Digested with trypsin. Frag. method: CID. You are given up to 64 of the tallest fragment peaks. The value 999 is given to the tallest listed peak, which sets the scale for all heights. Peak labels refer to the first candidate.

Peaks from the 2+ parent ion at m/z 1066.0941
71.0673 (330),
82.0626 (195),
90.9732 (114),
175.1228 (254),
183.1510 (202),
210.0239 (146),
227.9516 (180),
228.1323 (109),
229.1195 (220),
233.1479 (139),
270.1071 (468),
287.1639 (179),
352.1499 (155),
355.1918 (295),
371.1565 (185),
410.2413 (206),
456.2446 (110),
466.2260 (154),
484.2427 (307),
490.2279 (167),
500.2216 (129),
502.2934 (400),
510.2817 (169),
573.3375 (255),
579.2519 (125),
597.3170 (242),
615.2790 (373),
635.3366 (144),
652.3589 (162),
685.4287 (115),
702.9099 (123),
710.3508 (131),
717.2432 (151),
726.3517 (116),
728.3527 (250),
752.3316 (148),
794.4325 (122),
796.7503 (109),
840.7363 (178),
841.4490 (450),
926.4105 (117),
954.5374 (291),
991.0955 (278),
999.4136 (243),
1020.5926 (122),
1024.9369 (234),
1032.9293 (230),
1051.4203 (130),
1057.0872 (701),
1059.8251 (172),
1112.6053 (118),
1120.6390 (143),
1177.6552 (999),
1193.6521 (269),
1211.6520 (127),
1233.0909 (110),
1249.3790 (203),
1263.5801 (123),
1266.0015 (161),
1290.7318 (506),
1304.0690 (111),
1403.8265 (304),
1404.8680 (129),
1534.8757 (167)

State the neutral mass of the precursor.
The m/z less the proton mass (1.00728), all multiplied by 2, is 2130.174 Da.

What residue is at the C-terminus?
Arginine [R].

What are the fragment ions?
- 183.15: a2
- 229.12: int(DL)
- 270.11: int(PGD)
- 371.16: int(PGDT)
- 456.24: a5
- 466.23: b5-H2O
- 484.24: b5
- 502.29: y4
- 573.34: y5
- 597.32: b6
- 615.28: int(PGDTLM)
- 710.35: b7-H2O
- 728.35: b7
- 841.45: b8
- 954.54: b9
- 1057.09: prec-H2O^2
- 1112.61: b11
- 1120.64: y10
- 1177.66: y11
- 1193.65: b12-H2O
- 1211.65: b12
- 1290.73: y12
- 1403.83: y13
- 1534.88: y14

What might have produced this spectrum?
LPGDTLMILGTVIYAADLVR 99%

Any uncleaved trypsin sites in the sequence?
Count: 0.

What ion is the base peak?
m/z 1177.6552 is identified as y11, representing the last 11 residues (GTVIYAADLVR), charge 1+.